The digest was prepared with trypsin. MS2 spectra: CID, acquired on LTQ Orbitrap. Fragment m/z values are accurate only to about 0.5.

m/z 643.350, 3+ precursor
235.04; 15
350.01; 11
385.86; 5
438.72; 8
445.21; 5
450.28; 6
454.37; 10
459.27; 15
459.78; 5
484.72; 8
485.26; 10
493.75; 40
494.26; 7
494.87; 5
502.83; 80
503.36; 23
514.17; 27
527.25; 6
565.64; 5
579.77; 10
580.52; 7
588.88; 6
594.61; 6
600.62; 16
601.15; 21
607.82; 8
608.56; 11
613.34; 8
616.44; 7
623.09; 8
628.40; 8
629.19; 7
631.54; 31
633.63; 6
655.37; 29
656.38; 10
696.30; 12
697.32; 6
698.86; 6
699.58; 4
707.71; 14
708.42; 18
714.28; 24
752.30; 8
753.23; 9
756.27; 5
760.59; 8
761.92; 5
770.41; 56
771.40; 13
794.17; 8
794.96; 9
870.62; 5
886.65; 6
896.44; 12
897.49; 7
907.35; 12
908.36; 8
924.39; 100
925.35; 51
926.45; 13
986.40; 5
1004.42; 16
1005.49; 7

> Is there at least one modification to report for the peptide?
No modification to report.

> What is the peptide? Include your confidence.
1) RIEDVTPIPHDGTRPPK, 99%

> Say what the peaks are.
454.37 y8^2+, 493.75 y9-H2O^2+, 502.83 y9^2+, 514.17 b4, 579.77 b10^2+, 607.82 y11^2+, 613.34 b5, 628.40 b11-H2O^2+, 655.37 y6, 656.38 y6 iso1, 696.30 b6-H2O, 714.28 b6, 752.30 y7-H2O, 770.41 y7, 771.40 y7 iso1, 907.35 y8, 908.36 y8 iso1, 924.39 b8, 925.35 b8 iso1, 986.40 y9-H2O, 1004.42 y9, 1005.49 y9 iso1